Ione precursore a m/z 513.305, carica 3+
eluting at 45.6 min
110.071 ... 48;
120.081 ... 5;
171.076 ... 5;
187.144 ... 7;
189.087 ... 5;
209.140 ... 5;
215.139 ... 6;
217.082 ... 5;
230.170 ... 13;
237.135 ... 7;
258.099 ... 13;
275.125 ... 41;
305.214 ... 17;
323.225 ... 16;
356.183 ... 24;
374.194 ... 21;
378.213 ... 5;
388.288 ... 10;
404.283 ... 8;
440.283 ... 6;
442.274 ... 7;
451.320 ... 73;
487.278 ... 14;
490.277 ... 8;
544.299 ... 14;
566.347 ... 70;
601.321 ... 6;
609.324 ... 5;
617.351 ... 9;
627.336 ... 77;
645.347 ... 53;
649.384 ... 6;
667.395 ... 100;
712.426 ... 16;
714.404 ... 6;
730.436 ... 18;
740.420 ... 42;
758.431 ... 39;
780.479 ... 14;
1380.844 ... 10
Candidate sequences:
1. HHVLGTIITDK(tmtpro), firm
Monoisotopic mass: 1536.8949 Da | Matched intensity: 83% | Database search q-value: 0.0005 | Protein: Nodal modulator 1 (Nomo1, D3ZSA9) | Position in protein: 658-668 | Neutral mass: 1536.893 Da | Residues the ladder does not order: none
Marked peaks:
- 667.395: y3+
- 627.336: b6-H2O+
- 451.320: y1+
- 566.347: y2+
- 645.347: b6+
- 110.071: immonium H
- 740.420: b7-H2O+
- 275.125: b2+
- 758.431: b7+
- 356.183: b3-H2O+
- 374.194: b3+
- 730.436: a7+
- 305.214: intact tag
- 780.479: y4+
- 487.278: b4+
- 544.299: b5+
- 617.351: a6+
- 237.135: internal-HV
- 187.144: internal-TI-CO
- 215.139: internal-TI
- 649.384: y3-H2O+
- 217.082: internal-TD
- 189.087: internal-TD-CO
- 209.140: internal-HV-CO

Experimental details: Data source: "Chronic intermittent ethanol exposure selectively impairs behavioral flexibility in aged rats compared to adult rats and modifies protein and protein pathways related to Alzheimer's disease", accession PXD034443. Sample origin: Rattus norvegicus. Sample conditions: material: hippocampus; time: young adult (8 weeks old at start); tmt mix: ethanol gavage and water gavage rats; fraction: 1. Digest: trypsin. Instrument | Q Exactive HF.